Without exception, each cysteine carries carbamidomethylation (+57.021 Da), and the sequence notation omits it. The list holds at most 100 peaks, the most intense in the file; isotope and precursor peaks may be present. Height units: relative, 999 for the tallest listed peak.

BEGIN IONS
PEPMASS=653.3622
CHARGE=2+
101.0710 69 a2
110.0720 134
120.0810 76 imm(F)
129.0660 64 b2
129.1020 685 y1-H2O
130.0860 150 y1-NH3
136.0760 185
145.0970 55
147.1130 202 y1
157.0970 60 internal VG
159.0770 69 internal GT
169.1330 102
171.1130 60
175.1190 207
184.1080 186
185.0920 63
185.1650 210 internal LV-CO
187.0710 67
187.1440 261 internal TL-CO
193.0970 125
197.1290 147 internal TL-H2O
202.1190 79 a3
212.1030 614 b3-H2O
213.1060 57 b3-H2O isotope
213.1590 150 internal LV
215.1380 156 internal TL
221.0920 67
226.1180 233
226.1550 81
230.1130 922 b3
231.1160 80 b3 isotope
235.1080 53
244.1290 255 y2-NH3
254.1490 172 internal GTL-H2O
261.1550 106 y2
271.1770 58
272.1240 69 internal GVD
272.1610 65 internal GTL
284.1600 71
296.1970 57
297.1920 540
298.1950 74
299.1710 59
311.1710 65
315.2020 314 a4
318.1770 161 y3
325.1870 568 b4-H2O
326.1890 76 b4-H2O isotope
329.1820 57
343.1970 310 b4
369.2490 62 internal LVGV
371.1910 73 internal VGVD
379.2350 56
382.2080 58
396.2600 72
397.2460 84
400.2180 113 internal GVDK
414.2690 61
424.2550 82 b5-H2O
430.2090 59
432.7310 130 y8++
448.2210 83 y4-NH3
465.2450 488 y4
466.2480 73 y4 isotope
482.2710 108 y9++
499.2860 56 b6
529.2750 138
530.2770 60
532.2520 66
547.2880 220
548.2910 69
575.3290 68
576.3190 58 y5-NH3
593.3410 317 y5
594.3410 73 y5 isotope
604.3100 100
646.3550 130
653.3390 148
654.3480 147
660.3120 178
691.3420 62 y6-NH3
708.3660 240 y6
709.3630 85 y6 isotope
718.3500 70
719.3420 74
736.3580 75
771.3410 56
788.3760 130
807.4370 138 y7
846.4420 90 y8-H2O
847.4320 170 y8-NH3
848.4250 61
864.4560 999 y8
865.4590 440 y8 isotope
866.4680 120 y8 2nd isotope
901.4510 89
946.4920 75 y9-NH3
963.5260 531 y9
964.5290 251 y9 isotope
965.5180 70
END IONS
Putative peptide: AGTLVGVDKFGNK, 99%
Modified residues: none
Chemical formula: C58H96N16O18
Monoisotopic mass: 1304.7089 Da
Precursor error: +0.8 ppm
Explained intensity: 69%
Cleavages seen: 11 of 12
From protein: NADH dehydrogenase [ubiquinone] 1 alpha subcomplex subunit (nuo13.4, V5ILI8)
Location: 110-122
Taxon: Neurospora crassa

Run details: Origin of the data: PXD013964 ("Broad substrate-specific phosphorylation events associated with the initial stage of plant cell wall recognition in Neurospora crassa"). The biological source of the sample is Neurospora crassa. Conditions of this sample: strain: FGSC 2489; genotype: wild type; medium: Vogel's salts, pre-grown on 2% sucrose; treatment: glucomannodextrins; dose: 2 mM; time: 2 minute. The digestion used trypsin. The peptides were measured on Q Exactive.